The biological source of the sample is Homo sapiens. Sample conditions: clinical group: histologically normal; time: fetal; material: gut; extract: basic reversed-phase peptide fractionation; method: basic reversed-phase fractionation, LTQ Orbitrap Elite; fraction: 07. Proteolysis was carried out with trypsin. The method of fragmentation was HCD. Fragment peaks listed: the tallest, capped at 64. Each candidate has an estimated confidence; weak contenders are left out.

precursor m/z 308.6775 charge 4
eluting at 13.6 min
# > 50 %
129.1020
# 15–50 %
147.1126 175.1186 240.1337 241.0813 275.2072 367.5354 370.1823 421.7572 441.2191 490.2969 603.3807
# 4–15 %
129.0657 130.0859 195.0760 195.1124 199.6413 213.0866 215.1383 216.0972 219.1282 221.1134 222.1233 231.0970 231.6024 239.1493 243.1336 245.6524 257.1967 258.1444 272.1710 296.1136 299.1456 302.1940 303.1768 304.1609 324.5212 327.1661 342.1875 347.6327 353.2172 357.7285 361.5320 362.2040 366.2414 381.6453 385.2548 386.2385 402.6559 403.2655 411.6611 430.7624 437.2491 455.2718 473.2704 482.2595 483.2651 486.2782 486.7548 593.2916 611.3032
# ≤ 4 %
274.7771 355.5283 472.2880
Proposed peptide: LEEEKLSQKK - 0.99
Mods: none
Chemical formula: C53H94N14O19
Calculated monoisotopic mass: 1230.6820 Da
Share of listed intensity explained: 44%
Bonds covered: 8 of 9
From protein: Coatomer subunit beta (COPB1, P53618)
Neutral mass: 1230.681 Da
Stretches of unproven order: L1-E2
Annotation:
129.1020: y1-H2O
490.2969: y4
421.7572: y7-H2O^2
603.3807: y5
275.2072: y2
147.1126: y1
386.2385: y3-NH3
130.0859: y1-NH3
215.1383: a2
366.2414: y6^2
245.6524: y4^2
486.2782: y8-H2O^2
611.3032: b5-H2O
473.2704: y4-NH3
403.2655: y3
357.7285: y6-NH3^2
302.1940: y5^2
385.2548: y3-H2O
243.1336: b2
430.7624: y7^2
257.1967: y2-H2O
472.2880: y4-H2O